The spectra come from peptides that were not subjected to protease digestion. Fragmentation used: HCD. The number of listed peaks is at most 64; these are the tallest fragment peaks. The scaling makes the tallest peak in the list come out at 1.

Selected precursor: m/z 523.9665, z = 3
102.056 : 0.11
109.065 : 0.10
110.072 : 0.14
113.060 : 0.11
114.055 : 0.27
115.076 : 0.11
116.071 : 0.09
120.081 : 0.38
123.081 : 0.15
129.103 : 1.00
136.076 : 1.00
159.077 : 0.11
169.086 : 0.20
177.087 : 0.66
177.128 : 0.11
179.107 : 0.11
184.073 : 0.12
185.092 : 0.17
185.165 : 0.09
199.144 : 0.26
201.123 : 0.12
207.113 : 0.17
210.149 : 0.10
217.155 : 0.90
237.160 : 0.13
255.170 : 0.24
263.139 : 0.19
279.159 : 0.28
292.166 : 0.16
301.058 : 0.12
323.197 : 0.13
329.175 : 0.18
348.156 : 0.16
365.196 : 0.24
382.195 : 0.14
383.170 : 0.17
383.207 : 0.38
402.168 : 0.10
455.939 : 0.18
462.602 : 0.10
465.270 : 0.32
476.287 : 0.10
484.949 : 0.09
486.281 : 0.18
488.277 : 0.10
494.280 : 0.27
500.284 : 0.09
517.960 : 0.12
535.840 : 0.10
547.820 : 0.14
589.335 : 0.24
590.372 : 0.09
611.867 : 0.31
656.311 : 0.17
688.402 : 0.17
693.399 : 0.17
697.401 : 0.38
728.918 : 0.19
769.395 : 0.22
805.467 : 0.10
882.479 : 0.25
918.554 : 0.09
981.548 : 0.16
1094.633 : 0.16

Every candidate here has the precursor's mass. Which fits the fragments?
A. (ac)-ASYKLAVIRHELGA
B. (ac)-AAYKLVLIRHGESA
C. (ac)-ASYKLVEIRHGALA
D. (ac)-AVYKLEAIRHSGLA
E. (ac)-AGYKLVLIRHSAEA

Option: B; peptide: (ac)-AAYKLVLIRHGESA. How many b and y ions does each candidate match? 2 for A, 17 for B, 2 for C, 2 for D and 2 for E.

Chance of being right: 99%
Fragment matches: {"177.087": "y2", "656.311": "y6", "769.395": "y7", "882.479": "y8", "981.548": "y9", "1094.633": "y10", "547.820": "y10 2+", "611.867": "y11 2+", "693.399": "y12 2+", "462.602": "y12 3+", "728.918": "y13 2+", "486.281": "y13 3+", "114.055": "b1", "185.092": "b2", "348.156": "b3", "589.335": "b5", "688.402": "b6", "535.840": "b9 2+", "697.401": "b12 2+", "159.077": "y2-H2O", "517.960": "precursor-H2O 3+", "476.287": "internal-AYKL", "102.056": "E immonium", "110.072": "H immonium", "136.076": "Y immonium"}